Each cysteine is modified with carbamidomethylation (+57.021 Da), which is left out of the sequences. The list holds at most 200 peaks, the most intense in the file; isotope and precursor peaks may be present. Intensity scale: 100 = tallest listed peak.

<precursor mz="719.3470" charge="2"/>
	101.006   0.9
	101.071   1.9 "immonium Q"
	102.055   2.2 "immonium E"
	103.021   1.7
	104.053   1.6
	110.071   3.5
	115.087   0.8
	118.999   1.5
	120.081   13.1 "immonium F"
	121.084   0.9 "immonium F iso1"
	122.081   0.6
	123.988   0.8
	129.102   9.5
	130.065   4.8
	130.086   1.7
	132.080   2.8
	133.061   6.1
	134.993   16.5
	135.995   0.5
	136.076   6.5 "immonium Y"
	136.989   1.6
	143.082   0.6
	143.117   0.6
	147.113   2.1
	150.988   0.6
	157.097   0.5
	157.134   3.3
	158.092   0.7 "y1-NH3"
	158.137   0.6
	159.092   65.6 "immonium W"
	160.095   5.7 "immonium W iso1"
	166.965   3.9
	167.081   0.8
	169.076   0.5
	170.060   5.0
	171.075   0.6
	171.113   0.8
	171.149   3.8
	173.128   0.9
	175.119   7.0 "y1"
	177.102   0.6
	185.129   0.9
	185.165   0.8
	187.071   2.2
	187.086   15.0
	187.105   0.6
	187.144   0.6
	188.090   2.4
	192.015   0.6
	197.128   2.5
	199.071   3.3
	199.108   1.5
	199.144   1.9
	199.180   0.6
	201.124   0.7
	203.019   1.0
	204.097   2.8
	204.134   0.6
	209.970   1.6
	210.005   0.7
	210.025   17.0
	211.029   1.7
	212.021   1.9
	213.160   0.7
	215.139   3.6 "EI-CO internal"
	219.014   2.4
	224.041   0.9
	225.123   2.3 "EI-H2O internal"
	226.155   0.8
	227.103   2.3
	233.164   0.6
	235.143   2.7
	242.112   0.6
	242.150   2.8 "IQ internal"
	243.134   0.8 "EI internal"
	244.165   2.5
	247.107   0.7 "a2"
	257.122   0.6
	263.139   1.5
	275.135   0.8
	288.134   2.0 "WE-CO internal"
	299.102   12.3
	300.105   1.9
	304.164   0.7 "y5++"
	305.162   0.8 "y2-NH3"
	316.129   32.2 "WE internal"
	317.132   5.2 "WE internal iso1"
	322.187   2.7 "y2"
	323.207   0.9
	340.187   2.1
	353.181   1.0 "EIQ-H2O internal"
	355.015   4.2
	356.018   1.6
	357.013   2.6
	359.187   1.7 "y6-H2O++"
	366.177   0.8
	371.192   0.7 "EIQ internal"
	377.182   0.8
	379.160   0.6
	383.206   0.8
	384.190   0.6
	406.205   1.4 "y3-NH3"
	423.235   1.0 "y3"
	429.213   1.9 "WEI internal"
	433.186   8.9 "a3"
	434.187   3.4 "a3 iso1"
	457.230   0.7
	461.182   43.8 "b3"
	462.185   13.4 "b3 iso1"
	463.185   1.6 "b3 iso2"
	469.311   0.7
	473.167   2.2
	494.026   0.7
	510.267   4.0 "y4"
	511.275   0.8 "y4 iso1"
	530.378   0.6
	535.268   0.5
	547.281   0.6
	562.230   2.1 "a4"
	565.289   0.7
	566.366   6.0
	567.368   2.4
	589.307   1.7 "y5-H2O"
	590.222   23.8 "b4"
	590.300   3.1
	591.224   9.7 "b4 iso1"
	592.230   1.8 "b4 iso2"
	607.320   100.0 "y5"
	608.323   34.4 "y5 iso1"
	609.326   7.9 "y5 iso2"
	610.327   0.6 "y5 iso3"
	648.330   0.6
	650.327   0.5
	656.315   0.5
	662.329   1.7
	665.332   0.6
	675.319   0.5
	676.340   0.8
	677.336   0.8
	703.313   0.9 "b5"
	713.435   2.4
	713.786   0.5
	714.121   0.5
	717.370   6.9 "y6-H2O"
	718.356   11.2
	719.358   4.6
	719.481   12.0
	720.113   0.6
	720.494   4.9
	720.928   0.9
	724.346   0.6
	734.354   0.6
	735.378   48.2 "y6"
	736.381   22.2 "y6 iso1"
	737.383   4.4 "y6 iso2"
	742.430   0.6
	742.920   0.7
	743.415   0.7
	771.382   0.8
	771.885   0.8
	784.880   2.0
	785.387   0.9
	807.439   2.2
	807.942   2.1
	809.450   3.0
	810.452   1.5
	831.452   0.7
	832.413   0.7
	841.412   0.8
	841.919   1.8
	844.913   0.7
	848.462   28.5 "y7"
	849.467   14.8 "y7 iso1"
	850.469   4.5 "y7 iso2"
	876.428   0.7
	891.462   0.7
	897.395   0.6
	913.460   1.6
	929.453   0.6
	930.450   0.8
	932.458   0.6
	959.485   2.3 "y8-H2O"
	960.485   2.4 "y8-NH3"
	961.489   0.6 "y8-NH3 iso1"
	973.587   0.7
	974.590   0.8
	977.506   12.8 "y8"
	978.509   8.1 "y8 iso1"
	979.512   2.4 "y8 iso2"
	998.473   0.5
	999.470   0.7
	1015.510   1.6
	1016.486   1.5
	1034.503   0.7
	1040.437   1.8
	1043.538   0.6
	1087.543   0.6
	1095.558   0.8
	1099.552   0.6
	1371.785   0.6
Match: (pyro)-QYWEIQPSTFR
Confidence: 99%
Precursor error: +4.9 ppm
Protein's organism: Homo sapiens
Neutral mass: 1436.679 Da

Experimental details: Sample origin: Homo sapiens. Recorded for this sample: run type: fraction series; material: ureter tissue; clinical group: healthy; extract: whole tissue protein extract, OFFGel isoelectric focusing prefractionation, tryptic digest; method: Q Exactive, 120 min reversed-phase gradient, DDA; fraction: OFFGel fraction 10. Fragmentation was carried out by HCD.